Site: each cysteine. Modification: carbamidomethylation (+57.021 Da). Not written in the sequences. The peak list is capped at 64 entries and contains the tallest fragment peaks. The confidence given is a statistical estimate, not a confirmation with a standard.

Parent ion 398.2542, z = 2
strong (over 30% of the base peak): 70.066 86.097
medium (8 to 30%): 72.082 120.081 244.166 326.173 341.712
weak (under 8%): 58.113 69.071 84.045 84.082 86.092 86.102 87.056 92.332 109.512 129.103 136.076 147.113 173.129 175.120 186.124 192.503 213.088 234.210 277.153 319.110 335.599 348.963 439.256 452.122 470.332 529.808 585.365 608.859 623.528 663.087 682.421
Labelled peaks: {"70.07": "Imm-P", "84.08": "Imm-K-NH3", "86.10": "Imm-L/I", "129.10": "y1-H2O", "147.11": "y1", "213.09": "PD internal", "244.17": "y2", "326.17": "b3", "341.71": "y6++", "439.26": "b4", "470.33": "y4", "585.37": "y5", "682.42": "y6"}
Peptide: IPDLLPK - 0.98
PTMs: none | Mass error: +4.6 ppm | Cleavages seen: 6 of 6 | Residues the ladder does not order: none

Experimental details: Source organism: Mus musculus. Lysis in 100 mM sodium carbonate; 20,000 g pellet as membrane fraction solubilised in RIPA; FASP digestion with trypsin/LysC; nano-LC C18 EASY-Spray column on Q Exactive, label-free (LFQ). Experimental condition: strain: RENCA; tumor type: renal cancer; extract: membrane-enriched fraction. The protease used was trypsin. The spectra come from Q Exactive, and fragmentation was by HCD.